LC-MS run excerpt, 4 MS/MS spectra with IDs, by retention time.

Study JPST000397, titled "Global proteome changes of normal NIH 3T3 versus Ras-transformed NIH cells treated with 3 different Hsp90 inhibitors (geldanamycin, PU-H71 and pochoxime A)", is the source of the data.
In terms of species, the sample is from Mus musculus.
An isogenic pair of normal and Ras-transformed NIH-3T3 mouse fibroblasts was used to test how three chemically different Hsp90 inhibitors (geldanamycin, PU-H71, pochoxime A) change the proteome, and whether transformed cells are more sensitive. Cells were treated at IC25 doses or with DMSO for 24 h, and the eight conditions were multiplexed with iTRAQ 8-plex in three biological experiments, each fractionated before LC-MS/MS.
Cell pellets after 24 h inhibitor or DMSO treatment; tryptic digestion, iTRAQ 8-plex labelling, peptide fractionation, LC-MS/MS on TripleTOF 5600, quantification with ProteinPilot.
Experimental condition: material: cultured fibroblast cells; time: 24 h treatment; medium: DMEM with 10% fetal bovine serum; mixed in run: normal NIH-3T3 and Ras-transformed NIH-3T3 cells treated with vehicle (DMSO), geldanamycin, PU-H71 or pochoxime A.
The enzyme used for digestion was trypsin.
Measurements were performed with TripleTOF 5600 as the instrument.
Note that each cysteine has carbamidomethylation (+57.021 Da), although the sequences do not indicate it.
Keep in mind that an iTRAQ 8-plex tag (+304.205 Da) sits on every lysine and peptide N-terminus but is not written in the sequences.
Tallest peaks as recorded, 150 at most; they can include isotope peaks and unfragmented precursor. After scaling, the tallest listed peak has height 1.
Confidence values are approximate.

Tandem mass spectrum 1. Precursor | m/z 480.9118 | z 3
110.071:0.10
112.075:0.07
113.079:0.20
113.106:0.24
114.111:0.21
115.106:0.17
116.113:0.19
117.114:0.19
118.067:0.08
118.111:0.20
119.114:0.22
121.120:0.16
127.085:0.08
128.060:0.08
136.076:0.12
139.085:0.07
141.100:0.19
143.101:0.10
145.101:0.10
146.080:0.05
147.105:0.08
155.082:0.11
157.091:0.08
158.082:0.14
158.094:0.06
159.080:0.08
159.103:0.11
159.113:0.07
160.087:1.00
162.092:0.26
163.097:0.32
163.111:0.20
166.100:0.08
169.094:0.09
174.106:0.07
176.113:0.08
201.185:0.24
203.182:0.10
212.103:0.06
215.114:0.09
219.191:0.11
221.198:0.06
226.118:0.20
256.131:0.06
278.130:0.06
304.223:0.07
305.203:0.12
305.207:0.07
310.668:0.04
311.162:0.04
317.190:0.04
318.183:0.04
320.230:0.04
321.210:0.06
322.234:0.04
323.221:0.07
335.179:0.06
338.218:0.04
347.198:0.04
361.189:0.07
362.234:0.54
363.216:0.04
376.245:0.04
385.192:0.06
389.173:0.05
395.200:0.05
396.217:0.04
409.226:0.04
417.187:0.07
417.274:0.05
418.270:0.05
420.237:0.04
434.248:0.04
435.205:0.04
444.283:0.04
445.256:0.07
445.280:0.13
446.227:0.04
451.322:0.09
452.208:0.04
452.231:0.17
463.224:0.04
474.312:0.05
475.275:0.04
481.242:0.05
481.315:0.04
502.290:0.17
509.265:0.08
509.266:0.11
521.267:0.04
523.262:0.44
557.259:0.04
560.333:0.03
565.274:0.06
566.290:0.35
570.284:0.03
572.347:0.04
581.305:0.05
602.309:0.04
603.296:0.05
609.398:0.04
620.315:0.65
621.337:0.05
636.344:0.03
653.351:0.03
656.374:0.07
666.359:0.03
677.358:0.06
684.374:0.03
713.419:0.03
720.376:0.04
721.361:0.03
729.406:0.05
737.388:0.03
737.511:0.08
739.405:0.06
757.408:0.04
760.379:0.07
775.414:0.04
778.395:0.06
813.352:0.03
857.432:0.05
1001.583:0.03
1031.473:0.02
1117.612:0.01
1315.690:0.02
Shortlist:
1) GM(ox)GPGTPAGYGR - very high
Modifications: oxidation on M2
Chemical formula: C54[13C]7H97N18[15N]O19S
Order not shown by the fragments: Y10-R12
Ion assignments: 113.106 is reporter | 114.111 is reporter | 115.106 is reporter | 116.113 is reporter | 117.114 is reporter | 118.111 is reporter | 119.114 is reporter | 121.120 is reporter | 136.076 is imm Y | 212.103 is internal GPG | 215.114 is y2-NH3 | 226.118 is internal PAG | 256.131 is internal PGT | 361.189 is y7 2+ | 362.234 is b1 | 395.200 is y3 | 435.205 is y4-NH3 | 452.231 is y4 | 481.242 is internal PGTPAG | 502.290 is b3-CH4SO | 509.266 is b2 | 523.262 is y5 | 566.290 is b3 | 603.296 is y6-NH3 | 620.315 is y6 | 720.376 is b5 | 721.361 is y7 | 760.379 is y8-H2O | 778.395 is y8 | 857.432 is y9-H2O

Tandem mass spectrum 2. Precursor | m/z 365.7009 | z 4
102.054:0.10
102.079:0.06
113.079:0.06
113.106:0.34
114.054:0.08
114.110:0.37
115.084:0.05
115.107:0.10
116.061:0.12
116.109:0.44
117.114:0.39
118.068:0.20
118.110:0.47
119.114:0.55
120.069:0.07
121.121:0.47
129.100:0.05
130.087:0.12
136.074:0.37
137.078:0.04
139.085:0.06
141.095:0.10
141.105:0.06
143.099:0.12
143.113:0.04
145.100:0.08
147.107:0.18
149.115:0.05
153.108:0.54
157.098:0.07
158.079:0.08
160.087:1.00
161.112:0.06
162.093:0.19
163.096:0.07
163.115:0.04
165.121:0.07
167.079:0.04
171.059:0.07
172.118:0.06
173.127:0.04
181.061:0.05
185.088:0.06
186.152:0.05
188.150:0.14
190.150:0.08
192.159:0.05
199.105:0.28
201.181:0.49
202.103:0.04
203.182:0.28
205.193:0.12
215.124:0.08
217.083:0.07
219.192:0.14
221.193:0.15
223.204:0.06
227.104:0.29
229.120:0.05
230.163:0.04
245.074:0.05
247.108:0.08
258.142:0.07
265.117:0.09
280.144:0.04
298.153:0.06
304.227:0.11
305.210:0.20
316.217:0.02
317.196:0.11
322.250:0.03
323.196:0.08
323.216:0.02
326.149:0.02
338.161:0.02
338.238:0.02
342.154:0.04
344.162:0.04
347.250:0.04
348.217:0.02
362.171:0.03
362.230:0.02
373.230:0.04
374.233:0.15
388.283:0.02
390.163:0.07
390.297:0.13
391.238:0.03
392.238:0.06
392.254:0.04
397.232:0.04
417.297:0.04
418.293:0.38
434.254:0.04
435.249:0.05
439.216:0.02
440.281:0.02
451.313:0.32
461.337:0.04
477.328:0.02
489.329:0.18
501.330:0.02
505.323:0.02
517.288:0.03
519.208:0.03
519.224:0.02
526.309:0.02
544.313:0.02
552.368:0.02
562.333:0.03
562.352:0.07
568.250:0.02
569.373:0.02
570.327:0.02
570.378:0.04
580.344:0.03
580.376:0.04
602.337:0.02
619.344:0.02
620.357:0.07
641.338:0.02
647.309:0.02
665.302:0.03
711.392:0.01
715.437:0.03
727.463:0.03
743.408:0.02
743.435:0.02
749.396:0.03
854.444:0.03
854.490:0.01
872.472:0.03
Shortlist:
1) SLDEMEK - high
Modifications: only the fixed ones
Chemical formula: C48[13C]14H106N14[15N]2O21S
Order not shown by the fragments: none
Ion assignments: 102.054 is imm E | 113.106 is reporter | 114.110 is reporter | 115.107 is reporter | 116.109 is reporter | 117.114 is reporter | 118.110 is reporter | 119.114 is reporter | 121.121 is reporter | 305.210 is tag ion | 392.238 is b1 | 451.313 is y1 | 477.328 is a2 | 505.323 is b2 | 562.352 is y2-H2O | 580.344 is y2 | 602.337 is b3-H2O | 620.357 is b3 | 711.392 is y3 | 749.396 is b4

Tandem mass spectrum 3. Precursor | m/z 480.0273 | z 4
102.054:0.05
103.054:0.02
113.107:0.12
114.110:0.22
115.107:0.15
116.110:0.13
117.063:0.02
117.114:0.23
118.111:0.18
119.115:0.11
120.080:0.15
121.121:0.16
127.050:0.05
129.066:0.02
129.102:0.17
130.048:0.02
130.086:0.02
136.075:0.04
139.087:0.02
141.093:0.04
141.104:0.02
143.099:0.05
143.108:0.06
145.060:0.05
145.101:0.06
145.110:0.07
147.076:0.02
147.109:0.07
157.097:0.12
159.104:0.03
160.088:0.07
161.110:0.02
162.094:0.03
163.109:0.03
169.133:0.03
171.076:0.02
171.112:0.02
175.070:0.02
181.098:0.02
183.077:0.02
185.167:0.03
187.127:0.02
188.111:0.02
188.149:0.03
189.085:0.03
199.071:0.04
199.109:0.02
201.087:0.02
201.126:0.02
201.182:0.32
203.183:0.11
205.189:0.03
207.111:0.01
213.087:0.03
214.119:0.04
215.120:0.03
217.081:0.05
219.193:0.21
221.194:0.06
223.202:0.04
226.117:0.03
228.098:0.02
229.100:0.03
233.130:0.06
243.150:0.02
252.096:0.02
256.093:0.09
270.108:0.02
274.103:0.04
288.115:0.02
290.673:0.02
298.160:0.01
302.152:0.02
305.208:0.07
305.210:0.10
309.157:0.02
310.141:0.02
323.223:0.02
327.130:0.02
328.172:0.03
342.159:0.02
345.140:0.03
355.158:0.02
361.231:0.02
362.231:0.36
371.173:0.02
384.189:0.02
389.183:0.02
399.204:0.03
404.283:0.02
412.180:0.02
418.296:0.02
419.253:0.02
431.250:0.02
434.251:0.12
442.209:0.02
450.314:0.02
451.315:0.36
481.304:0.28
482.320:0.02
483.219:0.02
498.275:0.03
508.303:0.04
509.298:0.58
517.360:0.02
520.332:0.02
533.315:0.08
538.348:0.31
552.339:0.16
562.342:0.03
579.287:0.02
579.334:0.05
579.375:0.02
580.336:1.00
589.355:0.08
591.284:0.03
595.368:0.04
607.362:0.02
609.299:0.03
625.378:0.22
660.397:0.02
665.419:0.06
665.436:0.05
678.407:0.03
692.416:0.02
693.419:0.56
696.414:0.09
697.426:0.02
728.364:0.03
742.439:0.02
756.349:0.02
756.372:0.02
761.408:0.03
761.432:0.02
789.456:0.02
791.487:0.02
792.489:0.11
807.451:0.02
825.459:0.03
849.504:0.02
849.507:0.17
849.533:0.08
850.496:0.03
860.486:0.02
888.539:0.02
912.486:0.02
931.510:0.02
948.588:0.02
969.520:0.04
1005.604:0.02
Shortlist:
1) GFALVGVGSEASSK - very high
Modifications: only the fixed ones
Chemical formula: C71[13C]14H141N21[15N]2O26
Order not shown by the fragments: none
Ion assignments: 102.054 is imm E | 113.107 is reporter | 114.110 is reporter | 115.107 is reporter | 116.110 is reporter | 117.063 is internal GS-CO | 117.114 is reporter | 118.111 is reporter | 119.115 is reporter | 121.121 is reporter | 127.050 is internal GS-H2O | 129.102 is internal VG-CO | 145.060 is internal GS | 147.076 is internal SS-CO | 157.097 is internal VG | 175.070 is internal SS | 189.085 is internal SE-CO | 199.071 is internal SE-H2O | 201.087 is internal EA | 214.119 is internal GVG | 217.081 is internal SE | 256.093 is internal GSE-H2O | 270.108 is internal SEA-H2O | 274.103 is internal GSE | 288.115 is internal SEA | 305.210 is tag ion | 345.140 is internal GSEA | 362.231 is b1 | 451.315 is y1 | 509.298 is b2 | 520.332 is y2-H2O | 538.348 is y2 | 552.339 is a3 | 580.336 is b3 | 607.362 is y3-H2O | 625.378 is y3 | 678.407 is y4-H2O | 693.419 is b4 | 696.414 is y4 | 792.489 is b5 | 807.451 is y5-H2O | 825.459 is y5 | 849.507 is b6 | 912.486 is y6 | 969.520 is y7 | 1005.604 is b8

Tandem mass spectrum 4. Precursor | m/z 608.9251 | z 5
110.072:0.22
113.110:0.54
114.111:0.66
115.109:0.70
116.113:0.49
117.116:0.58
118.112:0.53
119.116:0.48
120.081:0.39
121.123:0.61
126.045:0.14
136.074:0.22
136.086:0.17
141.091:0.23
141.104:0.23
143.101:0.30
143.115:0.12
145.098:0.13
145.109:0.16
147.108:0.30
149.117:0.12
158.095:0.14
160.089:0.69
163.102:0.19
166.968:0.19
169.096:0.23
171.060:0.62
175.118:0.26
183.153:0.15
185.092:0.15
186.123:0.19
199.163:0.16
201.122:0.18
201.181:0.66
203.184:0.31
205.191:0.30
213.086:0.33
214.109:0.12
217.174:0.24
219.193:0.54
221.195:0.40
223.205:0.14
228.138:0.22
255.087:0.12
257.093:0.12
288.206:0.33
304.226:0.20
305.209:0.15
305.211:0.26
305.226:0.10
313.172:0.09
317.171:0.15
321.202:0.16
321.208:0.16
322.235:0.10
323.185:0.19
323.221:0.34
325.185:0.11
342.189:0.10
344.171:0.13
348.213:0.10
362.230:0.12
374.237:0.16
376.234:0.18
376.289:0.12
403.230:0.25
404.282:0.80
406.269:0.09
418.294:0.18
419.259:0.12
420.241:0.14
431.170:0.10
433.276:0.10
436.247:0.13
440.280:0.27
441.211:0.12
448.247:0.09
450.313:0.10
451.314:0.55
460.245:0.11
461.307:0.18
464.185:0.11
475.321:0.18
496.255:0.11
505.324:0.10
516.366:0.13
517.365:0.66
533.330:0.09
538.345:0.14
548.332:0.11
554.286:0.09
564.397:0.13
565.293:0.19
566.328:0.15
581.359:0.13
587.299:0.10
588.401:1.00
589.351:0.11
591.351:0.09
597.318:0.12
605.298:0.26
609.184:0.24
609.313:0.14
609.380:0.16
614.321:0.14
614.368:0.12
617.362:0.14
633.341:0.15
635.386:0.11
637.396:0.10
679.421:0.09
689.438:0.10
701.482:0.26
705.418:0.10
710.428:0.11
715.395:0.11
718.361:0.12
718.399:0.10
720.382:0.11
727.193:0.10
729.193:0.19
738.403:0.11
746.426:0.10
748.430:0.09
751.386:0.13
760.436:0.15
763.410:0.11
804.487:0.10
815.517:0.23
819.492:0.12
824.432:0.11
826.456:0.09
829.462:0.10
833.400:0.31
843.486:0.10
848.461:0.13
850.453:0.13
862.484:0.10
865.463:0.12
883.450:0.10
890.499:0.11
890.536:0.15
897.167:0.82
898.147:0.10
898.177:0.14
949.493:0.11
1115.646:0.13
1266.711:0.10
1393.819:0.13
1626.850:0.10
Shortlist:
1) VIAINVDDPDAANYKDISDVER - high
Modifications: only the fixed ones
Chemical formula: C118[13C]14H214N34[15N]2O45
Order not shown by the fragments: V6-K15, I17-D19, V20-E21
Ion assignments: 113.110 is reporter | 114.111 is reporter | 115.109 is reporter | 116.113 is reporter | 117.116 is reporter | 118.112 is reporter | 119.116 is reporter | 121.123 is reporter | 136.074 is imm Y | 158.095 is y1-NH3 | 175.118 is y1 | 305.211 is tag ion | 376.289 is a1 | 403.230 is y3 | 404.282 is b1 | 517.365 is b2 | 588.401 is b3 | 701.482 is b4 | 718.361 is y6 | 815.517 is b5 | 833.400 is y7